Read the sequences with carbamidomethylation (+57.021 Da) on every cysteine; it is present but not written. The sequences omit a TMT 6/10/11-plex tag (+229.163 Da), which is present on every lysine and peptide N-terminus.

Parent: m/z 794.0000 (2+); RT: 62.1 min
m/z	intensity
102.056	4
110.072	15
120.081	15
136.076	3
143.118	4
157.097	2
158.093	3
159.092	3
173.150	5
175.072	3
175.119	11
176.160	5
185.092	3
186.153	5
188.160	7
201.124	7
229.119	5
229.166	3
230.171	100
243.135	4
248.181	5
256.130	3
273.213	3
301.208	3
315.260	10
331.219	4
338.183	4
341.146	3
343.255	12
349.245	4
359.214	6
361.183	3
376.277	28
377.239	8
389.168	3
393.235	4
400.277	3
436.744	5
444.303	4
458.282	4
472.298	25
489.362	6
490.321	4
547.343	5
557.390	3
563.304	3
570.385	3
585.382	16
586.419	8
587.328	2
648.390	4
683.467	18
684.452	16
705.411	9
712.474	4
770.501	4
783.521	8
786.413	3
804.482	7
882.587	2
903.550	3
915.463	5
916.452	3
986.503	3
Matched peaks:
tag ion 230.17
y1 376.28
b2 472.30
b3 585.38
b4 684.45
b1 343.26
a1 315.26
y5 705.41
b5 783.52
y6 804.48
y3 547.34
y4 648.39
a2 444.30
imm(E) 102.06
y2 490.32
y7 903.55
a3 557.39
b6 882.59
Match: IEIVVVGTGNK (almost certain, 99%)
Monoisotopic mass: 1585.9809 Da | Precursor mass error: +2.9 ppm | Bond coverage: 10 of 10 | From protein: NADH dehydrogenase [ubiquinone] 1 alpha subcomplex assembly factor 3 (Ndufaf3, Q9JKL4) | Organism: Mus musculus | Observed mass: 1585.985 Da | Residues the ladder does not order: none

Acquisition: Sampled organism(s): Mus musculus. The sample: material: skeletal muscle. The peptides result from digestion with trypsin. The spectra were recorded on Q Exactive HF.